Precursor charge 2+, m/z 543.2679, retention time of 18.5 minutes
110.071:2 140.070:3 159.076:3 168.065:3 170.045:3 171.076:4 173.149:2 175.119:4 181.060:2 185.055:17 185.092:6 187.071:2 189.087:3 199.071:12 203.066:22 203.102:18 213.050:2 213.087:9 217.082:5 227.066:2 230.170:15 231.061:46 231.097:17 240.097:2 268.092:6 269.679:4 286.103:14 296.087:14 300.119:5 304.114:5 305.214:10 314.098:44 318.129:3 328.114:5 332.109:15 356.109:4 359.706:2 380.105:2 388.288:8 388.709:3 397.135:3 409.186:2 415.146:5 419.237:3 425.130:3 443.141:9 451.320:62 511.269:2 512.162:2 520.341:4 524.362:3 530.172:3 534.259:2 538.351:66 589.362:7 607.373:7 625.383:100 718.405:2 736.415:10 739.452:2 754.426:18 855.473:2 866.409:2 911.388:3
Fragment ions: 625.383 is y3, 538.351 is y2, 451.320 is y1, 231.061 is b2, 314.098 is b3-H2O, 203.066 is a2, 754.426 is y4, 203.102 is internal TE-CO, 231.097 is internal TE, 332.109 is b3, 199.071 is internal DT-H2O, 736.415 is y4-H2O, 305.214 is tag ion, 443.141 is b4-H2O, 213.087 is internal TE-H2O, 607.373 is y3-H2O, 217.082 is internal DT, 300.119 is internal TES-H2O, 304.114 is a3, 520.341 is y2-H2O, 318.129 is internal TES, 419.237 is y5-H2O++, 189.087 is internal DT-CO, 530.172 is b5-H2O, 213.050 is b2-H2O, 855.473 is y5, 534.259 is p-H2O++
Peptide: DDTESSK[TMTpro], probability 99%
Formula: C37[13C]7H73N9[15N]2O20; Error: +0.3 ppm; Intensity explained: 76%; Bond coverage: 5 of 6; Residues whose order the peaks leave open: none

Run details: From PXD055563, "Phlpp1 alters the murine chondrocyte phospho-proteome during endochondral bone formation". The biological source of the sample is Mus musculus. Conditions of this sample: material: chondrocytes; extract: total protein (unenriched); fraction: 02. Digestion: trypsin. Measured on Orbitrap Fusion Lumos.